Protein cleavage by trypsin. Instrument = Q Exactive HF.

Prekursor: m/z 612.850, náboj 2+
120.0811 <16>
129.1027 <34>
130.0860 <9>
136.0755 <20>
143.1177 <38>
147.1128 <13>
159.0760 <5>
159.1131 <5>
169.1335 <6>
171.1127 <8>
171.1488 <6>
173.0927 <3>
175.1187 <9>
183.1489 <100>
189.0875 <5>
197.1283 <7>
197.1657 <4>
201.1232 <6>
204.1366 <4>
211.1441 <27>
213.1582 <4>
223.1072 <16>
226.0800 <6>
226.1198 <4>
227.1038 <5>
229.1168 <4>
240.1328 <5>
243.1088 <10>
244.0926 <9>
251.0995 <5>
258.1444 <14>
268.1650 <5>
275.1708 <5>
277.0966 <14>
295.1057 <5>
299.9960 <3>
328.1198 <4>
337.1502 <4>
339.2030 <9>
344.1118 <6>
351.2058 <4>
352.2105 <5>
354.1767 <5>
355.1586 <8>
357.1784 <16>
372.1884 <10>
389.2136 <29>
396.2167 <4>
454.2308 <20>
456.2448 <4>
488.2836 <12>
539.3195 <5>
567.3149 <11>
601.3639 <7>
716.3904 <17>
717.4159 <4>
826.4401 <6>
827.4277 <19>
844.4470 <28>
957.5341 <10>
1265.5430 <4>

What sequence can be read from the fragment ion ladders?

Precursor m/z 612.850 at 2+ works out to 1223.685 Da neutral mass.

y ladder as read from the C-terminus, with water plus a proton (19.018) as the base:
y1 147.1128: +128.0950 = K
y2 275.1708: +128.0580 = Q
y3 389.2136: +114.0428 = N
y4 488.2836: +99.0700 = V
y5 601.3639: +113.0803 = L/I
y6 716.3904: +115.0265 = D
y7 844.4470: +128.0566 = Q
y8 957.5341: +113.0871 = L/I
Remaining mass between the last y ion and MH+: 267.16 = unidentified residues

Take a proton (1.007) as the start and read the b series from the N-terminus:
b2 171.1127: +170.1054 = possibly A + V, or G + L/I (order not shown)
b3 268.1650: +97.0523 = P

Putting the steps together: [gap 170.1054]PLQDLVNQK. This is not a full sequence. Each L may be isoleucine.

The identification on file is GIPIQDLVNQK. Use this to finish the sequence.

GI weighs 170.106, for the gap of 170.1054.
Calculated mass 1223.687 Da; observed 1223.685 Da.

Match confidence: 99%
Peak annotations: 129.1027 -> y1-H2O+, 130.0860 -> y1-NH3+, 143.1177 -> a2+, 147.1128 -> y1+, 171.1127 -> b2+, 258.1444 -> y2-NH3+, 268.1650 -> b3+, 275.1708 -> y2+, 339.2030 -> int. PIQ, 357.1784 -> int. IQD, 372.1884 -> y3-NH3+, 389.2136 -> y3+, 454.2308 -> int. PIQD, 456.2448 -> int. QDLV, 488.2836 -> y4+, 567.3149 -> int. PIQDL, 601.3639 -> y5+, 716.3904 -> y6+, 826.4401 -> y7-H2O+, 827.4277 -> y7-NH3+, 844.4470 -> y7+, 957.5341 -> y8+